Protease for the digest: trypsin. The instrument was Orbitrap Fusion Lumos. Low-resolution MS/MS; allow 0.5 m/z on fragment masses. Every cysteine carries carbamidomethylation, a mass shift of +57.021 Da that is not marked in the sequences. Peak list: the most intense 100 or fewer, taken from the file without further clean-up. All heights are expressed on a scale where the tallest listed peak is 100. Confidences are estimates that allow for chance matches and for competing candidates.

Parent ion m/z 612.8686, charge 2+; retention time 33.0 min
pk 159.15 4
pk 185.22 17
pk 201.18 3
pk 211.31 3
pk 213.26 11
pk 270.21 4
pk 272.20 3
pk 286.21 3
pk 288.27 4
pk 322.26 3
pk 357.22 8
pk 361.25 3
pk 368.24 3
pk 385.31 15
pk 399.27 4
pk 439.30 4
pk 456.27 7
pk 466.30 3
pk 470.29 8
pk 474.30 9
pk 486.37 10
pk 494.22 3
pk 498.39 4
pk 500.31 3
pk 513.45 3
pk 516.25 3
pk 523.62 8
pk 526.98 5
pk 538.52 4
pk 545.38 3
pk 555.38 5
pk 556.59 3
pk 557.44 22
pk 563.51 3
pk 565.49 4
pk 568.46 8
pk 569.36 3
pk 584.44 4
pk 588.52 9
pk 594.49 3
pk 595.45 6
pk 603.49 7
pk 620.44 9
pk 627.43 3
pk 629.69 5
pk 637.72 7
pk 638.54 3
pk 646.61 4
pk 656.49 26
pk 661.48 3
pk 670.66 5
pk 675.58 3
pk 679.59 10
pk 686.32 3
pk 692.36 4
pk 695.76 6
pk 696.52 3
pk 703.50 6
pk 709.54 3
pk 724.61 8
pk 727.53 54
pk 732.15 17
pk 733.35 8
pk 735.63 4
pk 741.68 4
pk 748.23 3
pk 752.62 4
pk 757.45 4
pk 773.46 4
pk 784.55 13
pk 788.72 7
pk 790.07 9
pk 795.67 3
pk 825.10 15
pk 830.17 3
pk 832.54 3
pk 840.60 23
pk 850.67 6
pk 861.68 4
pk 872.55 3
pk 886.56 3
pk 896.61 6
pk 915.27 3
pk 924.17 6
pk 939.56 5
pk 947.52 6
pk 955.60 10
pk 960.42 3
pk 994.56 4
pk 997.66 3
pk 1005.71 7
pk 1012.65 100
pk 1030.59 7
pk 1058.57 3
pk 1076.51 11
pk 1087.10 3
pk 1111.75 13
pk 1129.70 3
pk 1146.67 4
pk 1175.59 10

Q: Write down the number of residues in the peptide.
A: The peptide has 12 residues.

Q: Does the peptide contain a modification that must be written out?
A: No, nothing to report.

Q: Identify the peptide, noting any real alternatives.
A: IVGDIAVATPLR
Posterior probability: 99%

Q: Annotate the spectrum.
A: 185.22 a2, 213.26 b2, 288.27 y2, 357.22 a4, 385.31 b4 or y3, 470.29 a5, 486.37 y4, 498.39 b5, 557.44 y5, 656.49 y6, 709.54 y7-H2O, 727.53 y7, 840.60 y8 or b9, 955.60 y9, 1012.65 y10, 1111.75 y11

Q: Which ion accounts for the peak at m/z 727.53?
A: m/z 727.53 = y7; the last 7 residues (AVATPLR), charge 1+.

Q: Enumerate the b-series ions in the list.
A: b2 and b5.

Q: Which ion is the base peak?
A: The identity of the m/z 1012.65 peak is y10: the last 10 residues (GDIAVATPLR), charge 1+.